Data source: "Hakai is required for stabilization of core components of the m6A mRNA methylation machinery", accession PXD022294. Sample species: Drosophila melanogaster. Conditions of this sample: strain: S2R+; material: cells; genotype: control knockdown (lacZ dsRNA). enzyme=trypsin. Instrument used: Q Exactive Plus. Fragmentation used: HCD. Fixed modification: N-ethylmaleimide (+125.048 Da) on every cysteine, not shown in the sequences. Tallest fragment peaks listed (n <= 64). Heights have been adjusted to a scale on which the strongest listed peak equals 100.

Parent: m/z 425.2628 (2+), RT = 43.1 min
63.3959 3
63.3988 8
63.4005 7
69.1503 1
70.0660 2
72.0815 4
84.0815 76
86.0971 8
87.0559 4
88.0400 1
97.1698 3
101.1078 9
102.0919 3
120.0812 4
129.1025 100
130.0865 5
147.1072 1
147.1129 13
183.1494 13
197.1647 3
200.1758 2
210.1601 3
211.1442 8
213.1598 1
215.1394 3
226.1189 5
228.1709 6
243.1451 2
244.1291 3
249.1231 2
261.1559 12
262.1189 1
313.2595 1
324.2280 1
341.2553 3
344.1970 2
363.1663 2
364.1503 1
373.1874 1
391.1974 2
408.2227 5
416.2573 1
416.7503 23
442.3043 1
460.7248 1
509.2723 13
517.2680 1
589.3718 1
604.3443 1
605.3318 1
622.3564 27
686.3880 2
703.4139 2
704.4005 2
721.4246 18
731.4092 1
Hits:
- KVITFNK	firm, 99%
Modified residues: none; Chemical formula: C40H68N10O10; Share of listed intensity explained: 86%; Bond coverage: 6 of 6; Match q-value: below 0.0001; Source protein: Hypoxia up-regulated protein 1 (Grp170, O46067); Protein's organism: Drosophila melanogaster; Residues whose order the peaks leave open: none
Identified fragments:
72.0815 → Imm-V
84.0815 → Imm-K-NH3
86.0971 → Imm-L/I
87.0559 → Imm-N
101.1078 → a1
120.0812 → Imm-F
129.1025 → y1-H2O
130.0865 → y1-NH3
147.1129 → y1
200.1758 → a2
210.1601 → b2-H2O
211.1442 → b2-NH3
213.1598 → internal VI
215.1394 → internal IT
228.1709 → b2
243.1451 → y2-H2O
244.1291 → y2-NH3
249.1231 → internal TF
261.1559 → y2
262.1189 → internal FN
313.2595 → a3
324.2280 → b3-NH3
341.2553 → b3
363.1663 → internal TFN
391.1974 → y3-NH3
408.2227 → y3
416.2573 → prec-H2O 2+
416.7503 → prec-NH3 2+
442.3043 → b4
509.2723 → y4
589.3718 → b5
604.3443 → y5-H2O
605.3318 → y5-NH3
622.3564 → y5
686.3880 → b6-NH3
703.4139 → b6
704.4005 → y6-NH3
721.4246 → y6